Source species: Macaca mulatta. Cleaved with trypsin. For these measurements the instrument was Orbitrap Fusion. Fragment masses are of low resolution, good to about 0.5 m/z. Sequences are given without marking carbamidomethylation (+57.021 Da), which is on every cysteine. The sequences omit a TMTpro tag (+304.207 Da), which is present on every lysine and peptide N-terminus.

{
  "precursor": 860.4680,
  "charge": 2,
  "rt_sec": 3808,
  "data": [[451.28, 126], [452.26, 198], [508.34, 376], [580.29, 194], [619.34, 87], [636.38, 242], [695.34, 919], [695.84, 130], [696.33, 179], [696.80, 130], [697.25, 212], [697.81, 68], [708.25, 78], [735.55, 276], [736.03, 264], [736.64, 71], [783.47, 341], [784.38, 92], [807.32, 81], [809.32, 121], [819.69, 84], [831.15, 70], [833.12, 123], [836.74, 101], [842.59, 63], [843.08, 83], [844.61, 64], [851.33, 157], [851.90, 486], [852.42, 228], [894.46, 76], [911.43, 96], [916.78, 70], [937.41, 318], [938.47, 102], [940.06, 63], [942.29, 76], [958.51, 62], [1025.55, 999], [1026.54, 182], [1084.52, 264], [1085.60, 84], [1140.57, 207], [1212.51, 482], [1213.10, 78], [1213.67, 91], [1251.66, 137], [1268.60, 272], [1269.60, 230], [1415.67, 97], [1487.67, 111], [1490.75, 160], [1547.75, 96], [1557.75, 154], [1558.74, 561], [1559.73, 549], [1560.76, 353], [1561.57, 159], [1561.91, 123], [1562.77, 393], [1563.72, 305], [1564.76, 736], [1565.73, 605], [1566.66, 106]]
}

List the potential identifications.
FQDNQFQGK (confidence 99%)

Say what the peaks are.
451.28,y1
452.26,b1
508.34,y2
580.29,b2
619.34,y3-NH3
636.38,y3
695.34,b3
783.47,y4
784.38,y4 iso1
809.32,b4
851.90,prec-H2O^2
894.46,y5-NH3
911.43,y5
937.41,b5
938.47,b5 iso1
1025.55,y6
1026.54,y6 iso1
1084.52,b6
1085.60,b6 iso1
1140.57,y7
1212.51,b7
1251.66,b8-H2O or y8-NH3
1268.60,y8
1269.60,b8

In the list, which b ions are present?
b1, b2, b3, b4, b5, b6, b7 and b8.